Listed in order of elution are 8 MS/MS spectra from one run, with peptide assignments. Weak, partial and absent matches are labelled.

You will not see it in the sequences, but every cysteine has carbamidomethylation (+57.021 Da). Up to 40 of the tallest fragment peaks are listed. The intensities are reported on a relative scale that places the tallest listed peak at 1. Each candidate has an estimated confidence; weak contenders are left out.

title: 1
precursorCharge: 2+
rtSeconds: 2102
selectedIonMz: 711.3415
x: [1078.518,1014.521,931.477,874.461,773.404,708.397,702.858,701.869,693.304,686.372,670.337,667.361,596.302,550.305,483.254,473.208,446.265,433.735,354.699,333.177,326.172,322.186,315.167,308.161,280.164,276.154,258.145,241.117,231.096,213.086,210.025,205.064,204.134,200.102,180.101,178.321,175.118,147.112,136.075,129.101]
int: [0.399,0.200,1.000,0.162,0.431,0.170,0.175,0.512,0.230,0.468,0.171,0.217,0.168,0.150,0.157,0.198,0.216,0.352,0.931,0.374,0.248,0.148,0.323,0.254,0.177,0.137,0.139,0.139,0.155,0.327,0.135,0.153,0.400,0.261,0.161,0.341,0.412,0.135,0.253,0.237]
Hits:
  ETIM[Oxidation]GTSPE[Methyl]IEGK | highly likely
Calculated mass: 1420.6756 Da; Source protein: Elongation factor 2 (fusA, Q6LXI2); Measured neutral mass: 1420.668 Da
Ion assignments: y1 147.112; y2 204.134; y3 333.177; y4 446.265; y6 686.372; y7 773.404; y8 874.461; y9 931.477; y10 1078.518; y11++ 596.302; b2 231.096; y1-H2O 129.101; y3-H2O 315.167; b2-H2O 213.086; b3-H2O 326.172; b4-H2O 473.208; int(M[Oxidation]G) 205.064; int(PE[Methyl]) 241.117

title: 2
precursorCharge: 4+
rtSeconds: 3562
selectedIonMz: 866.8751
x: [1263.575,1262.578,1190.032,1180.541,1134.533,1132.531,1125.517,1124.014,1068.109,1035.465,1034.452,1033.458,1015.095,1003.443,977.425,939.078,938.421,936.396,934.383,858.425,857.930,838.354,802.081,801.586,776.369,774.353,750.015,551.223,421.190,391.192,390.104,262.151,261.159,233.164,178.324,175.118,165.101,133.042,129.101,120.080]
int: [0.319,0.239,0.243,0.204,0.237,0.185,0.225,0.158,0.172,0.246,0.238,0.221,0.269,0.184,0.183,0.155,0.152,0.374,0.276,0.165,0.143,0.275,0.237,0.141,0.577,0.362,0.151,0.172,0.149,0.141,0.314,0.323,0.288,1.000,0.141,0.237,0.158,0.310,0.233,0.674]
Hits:
  IFCNDCEFEGDLDTKDELEVVCPKCESR | highly likely
  IFCNDCEFEGNLDTKDELEVVCPKCESR via the M+1 peak | less likely
More than one peptide fits the precursor and some of the fragments.
Calculated mass: 3463.4676 Da; Measured neutral mass: 3463.471 Da
Ion assignments (best match): y1 175.118; y2 262.151; y3 391.192; y4 551.223; y6 776.369; y7 936.396; y8 1035.465; y9 1134.533; y10 1263.575; y19++ 1125.517; y20++ 1190.032; y23+++ 939.078; y24+++ 977.425; b2 261.159; b3 421.190; a2 233.164; int(CND) 390.104; immonium F 120.080; immonium C(cam) 133.042

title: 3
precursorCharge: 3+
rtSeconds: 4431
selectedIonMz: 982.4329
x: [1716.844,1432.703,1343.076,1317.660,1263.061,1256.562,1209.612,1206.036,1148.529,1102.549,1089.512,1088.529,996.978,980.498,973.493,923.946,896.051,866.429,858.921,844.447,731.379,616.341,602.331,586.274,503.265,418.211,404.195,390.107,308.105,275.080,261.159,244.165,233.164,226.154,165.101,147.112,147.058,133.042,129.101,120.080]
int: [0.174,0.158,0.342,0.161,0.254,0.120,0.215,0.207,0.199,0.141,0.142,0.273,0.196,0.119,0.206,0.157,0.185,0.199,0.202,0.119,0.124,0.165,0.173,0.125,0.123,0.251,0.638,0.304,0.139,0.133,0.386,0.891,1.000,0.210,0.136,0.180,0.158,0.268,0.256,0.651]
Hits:
  IFCNDCE[Methyl]FEGNLDTKDELEVVCPK | more likely than not
  IFCNDCEFE[Methyl]GNLDTKDELEVVCPK | less likely
The doubt is over which residue is modified.
Source protein: Hydrogenase maturation factor HypA (hypA, Q6M0H0); Measured neutral mass: 2944.277 Da
Ion assignments (best match): y1 147.112; y2 244.165; y3 404.195; y4 503.265; y5 602.331; y6 731.379; y7 844.447; y8 973.493; y9 1088.529; y11 1317.660; y12 1432.703; y15 1716.844; y15++ 858.921; y17++ 996.978; y19++ 1148.529; y20++ 1206.036; y21++ 1263.061; y22++ 1343.076; b2 261.159; y1-H2O 129.101; y2-H2O 226.154; a2 233.164; int(CN) 275.080; int(FC) 308.105; int(CND) 390.107; immonium F 120.080; immonium C(cam) 133.042

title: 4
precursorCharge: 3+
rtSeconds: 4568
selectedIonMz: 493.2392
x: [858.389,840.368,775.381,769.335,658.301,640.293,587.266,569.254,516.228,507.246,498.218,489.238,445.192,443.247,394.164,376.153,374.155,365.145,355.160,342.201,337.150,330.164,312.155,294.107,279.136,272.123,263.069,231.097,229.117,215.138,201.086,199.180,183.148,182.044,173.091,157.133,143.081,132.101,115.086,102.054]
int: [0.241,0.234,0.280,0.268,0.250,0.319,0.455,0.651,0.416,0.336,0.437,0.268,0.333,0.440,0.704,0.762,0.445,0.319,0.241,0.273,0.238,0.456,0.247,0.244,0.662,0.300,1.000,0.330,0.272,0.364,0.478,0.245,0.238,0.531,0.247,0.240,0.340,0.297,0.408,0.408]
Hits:
  AATEE[Methyl]AAEALIDM[Oxidation]L | more likely than not
  AATE[Methyl]EAAEALIDM[Oxidation]L | less likely
The doubt is over which residue is modified.
Measured neutral mass: 1476.696 Da
Ion assignments (best match): y1 132.101; y2 279.136; y3 394.164; y4 507.246; b2 143.081; b5 516.228; b6 587.266; b7 658.301; y2-CH4SO 215.138; y3-CH4SO 330.164; y3-H2O 376.153; y4-CH4SO 443.247; y4-H2O 489.238; b4-H2O 355.160; b5-H2O 498.218; b6-H2O 569.254; b7-H2O 640.293; b8-H2O 769.335; b9-H2O 840.368; a2 115.086; int(AT) 173.091; int(AE) 201.086; int(ID) 229.117; int(TE) 231.097; int(DM[Oxidation]) 263.069; int(AAE) 272.123; int(LID) 342.201; int(TEE[Methyl]) 374.155; int(ATEE[Methyl]) 445.192; immonium E 102.054

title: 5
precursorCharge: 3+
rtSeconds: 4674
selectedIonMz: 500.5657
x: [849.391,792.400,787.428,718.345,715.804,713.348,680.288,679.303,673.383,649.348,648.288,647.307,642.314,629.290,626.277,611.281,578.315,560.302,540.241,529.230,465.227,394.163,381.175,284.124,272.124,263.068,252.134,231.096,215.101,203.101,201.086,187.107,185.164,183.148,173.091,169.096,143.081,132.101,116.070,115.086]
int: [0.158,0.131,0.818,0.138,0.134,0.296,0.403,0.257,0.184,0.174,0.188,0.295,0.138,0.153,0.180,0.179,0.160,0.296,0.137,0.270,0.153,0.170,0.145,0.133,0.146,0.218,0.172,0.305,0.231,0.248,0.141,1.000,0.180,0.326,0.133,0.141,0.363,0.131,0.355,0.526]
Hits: no confident match
Measured neutral mass: 1498.675 Da

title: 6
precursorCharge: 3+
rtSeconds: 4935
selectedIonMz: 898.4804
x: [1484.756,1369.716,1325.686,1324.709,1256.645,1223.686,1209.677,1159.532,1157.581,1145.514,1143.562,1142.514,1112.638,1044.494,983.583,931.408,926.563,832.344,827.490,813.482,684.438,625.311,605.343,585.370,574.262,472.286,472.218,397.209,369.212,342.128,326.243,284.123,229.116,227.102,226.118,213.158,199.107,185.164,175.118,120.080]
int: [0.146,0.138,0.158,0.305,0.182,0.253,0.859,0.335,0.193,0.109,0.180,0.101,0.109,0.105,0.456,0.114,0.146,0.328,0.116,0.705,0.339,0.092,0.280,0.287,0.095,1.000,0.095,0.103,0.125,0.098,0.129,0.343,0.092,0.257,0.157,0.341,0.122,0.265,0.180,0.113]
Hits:
  VIIPQSNFE[Methyl]DVIDPEGIEVIPVTR | about even
  VIIPQSNFED[Methyl]VIDPEGIEVIPVTR | less likely
The doubt is over which residue is modified.
Measured neutral mass: 2692.419 Da
Ion assignments (best match): y1 175.118; y4 472.286; y5 585.370; y6 684.438; y7 813.482; y8 926.563; y9 983.583; y10 1112.638; y11 1209.677; y11++ 605.343; y12 1324.709; b2 213.158; b3 326.243; b10 1157.581; b11 1256.645; b13 1484.756; a2 185.164; int(PE-CO) 199.107; int(PQ) 226.118; int(PE) 227.102; int(ID) 229.116; int(PEG) 284.123; int(DPE) 342.128; int(PEGI) 397.209; int(PQSNF) 574.262; immonium F 120.080

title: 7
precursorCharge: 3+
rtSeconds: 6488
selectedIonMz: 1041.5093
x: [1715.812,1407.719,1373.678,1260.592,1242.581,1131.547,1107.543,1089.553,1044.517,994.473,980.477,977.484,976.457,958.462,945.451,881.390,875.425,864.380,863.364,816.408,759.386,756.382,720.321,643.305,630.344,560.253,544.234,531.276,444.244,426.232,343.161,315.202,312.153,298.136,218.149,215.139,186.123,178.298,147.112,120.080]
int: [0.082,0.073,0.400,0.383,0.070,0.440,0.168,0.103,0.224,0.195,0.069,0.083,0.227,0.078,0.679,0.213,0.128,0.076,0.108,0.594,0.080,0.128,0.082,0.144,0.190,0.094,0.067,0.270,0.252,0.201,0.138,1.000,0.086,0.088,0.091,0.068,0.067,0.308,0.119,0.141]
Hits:
  LSFSSSEE[Methyl]IISNVENVLESVEGEVSEPAK | more likely than not
  LSFSSSE[Methyl]EIISNVENVLESVEGEVSEPAK | less likely
The doubt is over which residue is modified.
Measured neutral mass: 3121.506 Da
Ion assignments (best match): y1 147.112; y2 218.149; y3 315.202; y4 444.244; y5 531.276; y6 630.344; y7 759.386; y8 816.408; y9 945.451; y10 1044.517; y11 1131.547; y12 1260.592; y13 1373.678; b8 881.390; b9 994.473; y4-H2O 426.232; y12-H2O 1242.581; b7-H2O 720.321; b9-H2O 976.457; b10-H2O 1089.553; int(EPA) 298.136; int(NVE) 343.161; immonium F 120.080

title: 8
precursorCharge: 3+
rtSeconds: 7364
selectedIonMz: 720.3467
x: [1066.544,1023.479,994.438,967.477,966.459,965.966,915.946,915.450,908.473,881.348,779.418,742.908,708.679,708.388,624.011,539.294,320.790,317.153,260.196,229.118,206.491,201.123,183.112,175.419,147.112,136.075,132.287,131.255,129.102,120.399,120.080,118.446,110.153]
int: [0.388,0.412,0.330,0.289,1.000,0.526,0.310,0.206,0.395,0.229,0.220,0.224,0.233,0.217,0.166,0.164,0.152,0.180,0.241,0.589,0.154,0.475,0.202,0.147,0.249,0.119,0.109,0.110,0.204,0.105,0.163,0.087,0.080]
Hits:
  LDTDDDLAIVGTEAYEGVIK with a sodium ion in place of a proton (+21.982 Da); the site is not settled | highly likely
Source protein: S-layer protein (slp, Q6M088); Measured neutral mass: 2158.018 Da
Ion assignments: y1 147.112; y2 260.196; y6 708.388; y7 779.418; y8 908.473; y10 1066.544; y17++ 915.450; y18++ 965.966; y19++ 1023.479; b2 229.118; b8 881.348; b9 994.438; y1-H2O 129.102; a2 201.123; immonium Y 136.075; y17++ isotope 915.946

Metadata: Biological source: Methanococcus maripaludis. Digestion of the proteins employed trypsin. MS/MS acquired on Orbitrap Fusion Lumos.